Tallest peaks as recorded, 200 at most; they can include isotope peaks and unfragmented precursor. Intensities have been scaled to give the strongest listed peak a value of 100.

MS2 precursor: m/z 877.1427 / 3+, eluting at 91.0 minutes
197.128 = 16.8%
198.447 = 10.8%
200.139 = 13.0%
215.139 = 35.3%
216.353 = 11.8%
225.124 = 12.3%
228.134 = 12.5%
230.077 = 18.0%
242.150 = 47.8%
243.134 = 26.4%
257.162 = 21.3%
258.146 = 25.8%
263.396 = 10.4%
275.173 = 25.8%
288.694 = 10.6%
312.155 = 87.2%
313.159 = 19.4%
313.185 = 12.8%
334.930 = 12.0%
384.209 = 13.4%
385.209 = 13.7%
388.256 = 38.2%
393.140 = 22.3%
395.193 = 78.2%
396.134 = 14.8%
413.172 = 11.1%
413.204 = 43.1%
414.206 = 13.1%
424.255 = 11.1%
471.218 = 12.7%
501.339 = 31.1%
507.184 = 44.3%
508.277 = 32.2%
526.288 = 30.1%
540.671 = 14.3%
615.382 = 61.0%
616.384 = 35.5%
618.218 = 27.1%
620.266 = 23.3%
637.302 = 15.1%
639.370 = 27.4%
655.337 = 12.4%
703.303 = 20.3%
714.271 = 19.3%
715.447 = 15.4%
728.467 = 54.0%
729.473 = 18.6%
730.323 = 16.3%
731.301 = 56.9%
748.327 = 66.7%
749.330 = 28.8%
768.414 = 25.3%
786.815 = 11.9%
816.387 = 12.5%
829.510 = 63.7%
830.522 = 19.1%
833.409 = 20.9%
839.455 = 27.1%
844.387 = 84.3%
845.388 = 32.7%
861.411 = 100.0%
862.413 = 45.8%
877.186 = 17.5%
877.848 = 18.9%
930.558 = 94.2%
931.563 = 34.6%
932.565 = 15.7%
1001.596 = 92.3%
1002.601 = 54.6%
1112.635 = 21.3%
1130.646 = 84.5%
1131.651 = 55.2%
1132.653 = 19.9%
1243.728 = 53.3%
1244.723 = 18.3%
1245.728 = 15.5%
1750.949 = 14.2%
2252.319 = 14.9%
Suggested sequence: IQNDNYIPVDTLLEATTINLLQK
Confidence in the match: 99%
Modifications: none | Chemical formula: C117H193N29O39 | Precursor error: +2.0 ppm | Explained intensity: 76% | Backbone bonds with an ion: 14 of 22 | Organism: Entamoeba histolytica | Precursor neutral mass: 2628.406 Da | Order not shown by the fragments: I1-Q2, N3-D4, N5-Y6, P8-L12, Q22-K23
Fragment assignments:
b7	861.411
y8	930.558
y9	1001.596
int. PVD	312.155
y10	1130.646
b7-NH3	844.387
b6	748.327
y7	829.510
y5	615.382
b6-NH3	731.301
y10 13C	1131.651
y9 13C	1002.601
y6	728.467
y11	1243.728
b2	242.150
b7 13C	862.413
int. NDNY	507.184
int. PVDT	413.204
y3	388.256
y5 13C	616.384
int. TL	215.139
y8 13C	931.563
b7-NH3 13C	845.388
y4	501.339
int. PVDTL	526.288
b6 13C	749.330
int. PVDTLL	639.370
int. LE	243.134
y2-NH3	258.146
y2	275.173
int. DNY	393.140
y2-H2O	257.162
y10-H2O	1112.635
y10 13C2	1132.653
int. PVD 13C	313.159
y6 13C	729.473
y11 13C	1244.723
int. ND	230.077
int. PV	197.128
b6-H2O	730.323
y8 13C2	932.565
y11 13C2	1245.728
int. PVDT 13C	414.206
int. IN-CO	200.139
b4	471.218
int. IN	228.134
b2-NH3	225.124

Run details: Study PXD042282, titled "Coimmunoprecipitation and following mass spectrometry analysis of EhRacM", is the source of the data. organism=Entamoeba histolytica HM-1:IMSS. The sample: strain: HM-1:IMSS; material: trophozoites; genotype: HA-EhRacM overexpression; treatment: DSP crosslinking; medium: BIS medium; extract: anti-HA co-immunoprecipitation eluate. The protein sample was treated with trypsin for digestion. The instrument was Orbitrap Fusion Lumos.